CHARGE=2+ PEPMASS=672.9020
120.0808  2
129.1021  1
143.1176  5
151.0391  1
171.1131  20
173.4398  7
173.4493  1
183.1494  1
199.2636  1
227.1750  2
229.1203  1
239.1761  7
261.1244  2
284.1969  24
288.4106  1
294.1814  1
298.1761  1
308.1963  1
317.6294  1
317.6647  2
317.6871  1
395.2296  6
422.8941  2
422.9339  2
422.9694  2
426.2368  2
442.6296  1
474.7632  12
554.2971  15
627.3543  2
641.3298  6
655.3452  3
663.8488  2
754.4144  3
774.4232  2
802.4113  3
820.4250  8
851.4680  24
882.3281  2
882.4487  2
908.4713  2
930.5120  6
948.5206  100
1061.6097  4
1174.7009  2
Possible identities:
  AVILPPLSPYFK, 0.99
Elemental formula: C68H105N13O15
Fragment annotation: 120.0808 (imm. F), 129.1021 (y1-H2O), 143.1176 (a2), 171.1131 (b2), 227.1750 (internal IL), 261.1244 (internal PY), 284.1969 (b3), 294.1814 (y2), 298.1761 (internal PLS), 308.1963 (internal LPP), 395.2296 (internal PPLS), 426.2368 (y7++), 474.7632 (y8++), 554.2971 (y4), 641.3298 (y5), 655.3452 (internal PPLSPY), 754.4144 (y6), 851.4680 (y7), 930.5120 (y8-H2O), 948.5206 (y8), 1061.6097 (y9)

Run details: Source organism: Homo sapiens. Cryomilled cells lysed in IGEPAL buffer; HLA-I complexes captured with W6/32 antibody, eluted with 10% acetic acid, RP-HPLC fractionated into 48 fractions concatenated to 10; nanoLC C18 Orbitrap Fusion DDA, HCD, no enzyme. Digestion protocol: none (no protease). For these measurements the instrument was Orbitrap Fusion.